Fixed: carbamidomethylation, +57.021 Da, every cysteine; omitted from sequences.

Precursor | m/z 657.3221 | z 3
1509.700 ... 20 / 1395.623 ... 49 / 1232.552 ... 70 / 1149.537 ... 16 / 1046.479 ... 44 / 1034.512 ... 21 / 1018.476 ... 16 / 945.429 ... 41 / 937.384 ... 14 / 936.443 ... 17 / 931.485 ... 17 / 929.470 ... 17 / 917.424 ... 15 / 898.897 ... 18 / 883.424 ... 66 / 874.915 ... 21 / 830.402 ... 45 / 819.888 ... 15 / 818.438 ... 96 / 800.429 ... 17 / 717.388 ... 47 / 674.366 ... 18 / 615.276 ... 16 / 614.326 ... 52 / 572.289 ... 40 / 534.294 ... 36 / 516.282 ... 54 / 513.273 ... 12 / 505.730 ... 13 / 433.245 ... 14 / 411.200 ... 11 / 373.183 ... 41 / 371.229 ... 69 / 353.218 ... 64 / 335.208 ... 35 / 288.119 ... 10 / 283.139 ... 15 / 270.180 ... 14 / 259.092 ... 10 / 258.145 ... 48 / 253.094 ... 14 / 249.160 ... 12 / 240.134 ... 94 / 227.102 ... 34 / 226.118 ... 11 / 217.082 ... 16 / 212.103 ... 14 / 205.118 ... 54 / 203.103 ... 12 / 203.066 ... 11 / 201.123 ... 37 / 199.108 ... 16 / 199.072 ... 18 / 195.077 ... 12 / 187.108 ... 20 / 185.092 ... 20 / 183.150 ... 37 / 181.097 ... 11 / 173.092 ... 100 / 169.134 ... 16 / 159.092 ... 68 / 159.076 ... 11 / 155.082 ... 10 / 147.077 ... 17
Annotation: 205.118 y2 +VS; 717.388 y6; 818.438 y7 +T; 1034.512 y9 +SE; 1149.537 y10 +D; 258.145 b2 +EK; 371.229 b3 +L; 534.294 b4 +Y; 936.443 b7 +WTD; 883.424 b14^2+; 187.108 y2-H2O; 800.429 y7-H2O; 929.470 y8-H2O; 240.134 b2-H2O; 353.218 b3-H2O; 516.282 b4-H2O; 874.915 b14-NH3^2+; 199.072 int(TD-H2O); 203.066 int(DS); 217.082 int(TD); 159.092 immonium W
Best candidate: EKLYWTDSETNRIEVS
Confidence: high
Formula: C86H132N22O31
Precursor error: +0.8 ppm
Explained intensity: 45%
Cleavages seen: 8 of 15
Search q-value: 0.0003
Measured neutral mass: 1968.944 Da

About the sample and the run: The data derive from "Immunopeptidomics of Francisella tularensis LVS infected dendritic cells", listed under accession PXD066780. Was there a digestion step? No, the peptides were measured without protease treatment. The instrument in this experiment was Q Exactive.